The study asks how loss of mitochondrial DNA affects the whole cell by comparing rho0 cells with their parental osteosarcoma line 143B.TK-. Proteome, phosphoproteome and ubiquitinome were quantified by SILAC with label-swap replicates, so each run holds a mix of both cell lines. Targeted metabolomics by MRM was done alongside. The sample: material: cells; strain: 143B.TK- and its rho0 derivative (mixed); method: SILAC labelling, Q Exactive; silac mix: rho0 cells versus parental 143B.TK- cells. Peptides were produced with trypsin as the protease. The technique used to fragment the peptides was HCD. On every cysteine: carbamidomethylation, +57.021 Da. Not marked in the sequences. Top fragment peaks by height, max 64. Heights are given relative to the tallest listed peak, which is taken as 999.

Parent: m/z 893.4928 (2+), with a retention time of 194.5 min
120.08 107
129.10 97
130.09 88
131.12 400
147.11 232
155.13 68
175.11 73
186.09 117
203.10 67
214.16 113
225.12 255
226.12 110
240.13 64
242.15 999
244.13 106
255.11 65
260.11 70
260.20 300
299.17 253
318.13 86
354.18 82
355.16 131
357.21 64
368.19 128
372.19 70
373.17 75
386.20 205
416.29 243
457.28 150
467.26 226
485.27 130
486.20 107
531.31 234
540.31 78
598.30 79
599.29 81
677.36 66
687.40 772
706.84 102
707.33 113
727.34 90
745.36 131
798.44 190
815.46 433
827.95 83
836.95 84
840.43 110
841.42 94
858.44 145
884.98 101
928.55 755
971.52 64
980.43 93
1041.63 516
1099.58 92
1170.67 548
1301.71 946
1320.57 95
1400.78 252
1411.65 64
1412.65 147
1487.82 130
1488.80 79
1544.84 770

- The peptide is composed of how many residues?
  The peptide has 17 residues.

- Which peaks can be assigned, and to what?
    147.11 y1
  260.20 y2
  416.29 y4
  531.31 y5
  687.40 y7
  815.46 y8
  928.55 y9
  1041.63 y10
  1170.67 y11
  1301.71 y12
  1400.78 y13
  1487.82 y14
  1544.84 y15
  836.95 y16++
  242.15 b2
  299.17 b3
  386.20 b4
  485.27 b5
  745.36 b7
  858.44 b8
  971.52 b9
  1099.58 b10
  129.10 y1-H2O
  130.09 y1-NH3
  798.44 y8-NH3
  827.95 y16-H2O++
  225.12 b2-NH3
  368.19 b4-H2O
  467.26 b5-H2O
  598.30 b6-H2O
  599.29 b6-NH3
  727.34 b7-H2O
  840.43 b8-H2O
  214.16 a2
  457.28 a5
  884.98 precursor-NH3++
  186.09 internal QG
  226.12 internal GSV-H2O
  244.13 internal GSV
  372.19 internal QGSV

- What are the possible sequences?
  #1 LQGSVMELLQGVDGVIK (prob. 99%)

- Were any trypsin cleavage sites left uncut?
  Missed sites: 0.

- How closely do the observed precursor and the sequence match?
  The m/z calculates to 893.4926, so the error is +0.2 ppm.

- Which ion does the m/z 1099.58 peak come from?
  The signal at m/z 1099.58 corresponds to b10, namely the first 10 residues (LQGSVMELLQ), charge 1+.